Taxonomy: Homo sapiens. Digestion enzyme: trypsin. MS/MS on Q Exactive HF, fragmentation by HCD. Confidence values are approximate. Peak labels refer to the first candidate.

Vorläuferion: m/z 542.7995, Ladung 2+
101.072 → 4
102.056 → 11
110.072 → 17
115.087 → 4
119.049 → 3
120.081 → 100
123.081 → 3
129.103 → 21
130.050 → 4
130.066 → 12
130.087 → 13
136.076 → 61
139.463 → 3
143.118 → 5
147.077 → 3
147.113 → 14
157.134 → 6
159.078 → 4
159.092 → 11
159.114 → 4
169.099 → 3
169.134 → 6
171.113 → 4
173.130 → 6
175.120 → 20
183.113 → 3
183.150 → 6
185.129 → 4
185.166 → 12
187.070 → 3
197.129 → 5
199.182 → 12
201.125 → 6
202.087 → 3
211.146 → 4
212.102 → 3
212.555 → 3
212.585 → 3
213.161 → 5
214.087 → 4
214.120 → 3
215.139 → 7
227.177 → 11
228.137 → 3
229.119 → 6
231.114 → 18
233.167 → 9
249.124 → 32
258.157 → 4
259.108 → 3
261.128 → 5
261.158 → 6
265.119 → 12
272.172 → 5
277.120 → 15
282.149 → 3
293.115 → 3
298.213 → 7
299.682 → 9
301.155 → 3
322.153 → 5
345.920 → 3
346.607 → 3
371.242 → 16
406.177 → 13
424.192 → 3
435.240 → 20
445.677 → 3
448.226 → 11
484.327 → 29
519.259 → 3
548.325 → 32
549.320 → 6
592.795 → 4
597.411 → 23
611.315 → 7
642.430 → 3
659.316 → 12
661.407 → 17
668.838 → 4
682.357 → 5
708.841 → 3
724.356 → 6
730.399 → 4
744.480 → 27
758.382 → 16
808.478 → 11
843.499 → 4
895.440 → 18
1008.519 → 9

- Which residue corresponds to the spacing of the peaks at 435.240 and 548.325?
  Between the peaks lies a gap of 113.085, matching leucine or isoleucine (L/I), for which the residue mass is 113.084.

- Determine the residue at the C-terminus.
  That is arginine (R).

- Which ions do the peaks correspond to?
  120.081 (imm. F), 249.124 (a2), 548.325 (y4), 484.327 (y4-CH4SO), 744.480 (y6-CH4SO), 597.411 (y5-CH4SO), 435.240 (y3), 175.120 (y1), 661.407 (y5), 371.242 (y3-CH4SO), 277.120 (b2), 406.177 (b3-H2O), 808.478 (y6), 102.056 (a1), 322.153 (y2), 258.157 (y2-CH4SO), 519.259 (b4-H2O), 259.108 (b2-H2O), 424.192 (b3)

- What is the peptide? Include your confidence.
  {"EFFLLIM[+15.9949]R": "high"}

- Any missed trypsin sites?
  None present.

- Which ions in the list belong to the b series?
  b2 and b3.

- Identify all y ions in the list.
  y1, y2, y3, y4, y5 and y6.

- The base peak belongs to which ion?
  At m/z 120.081: imm. F, corresponding to the immonium ion of phenylalanine.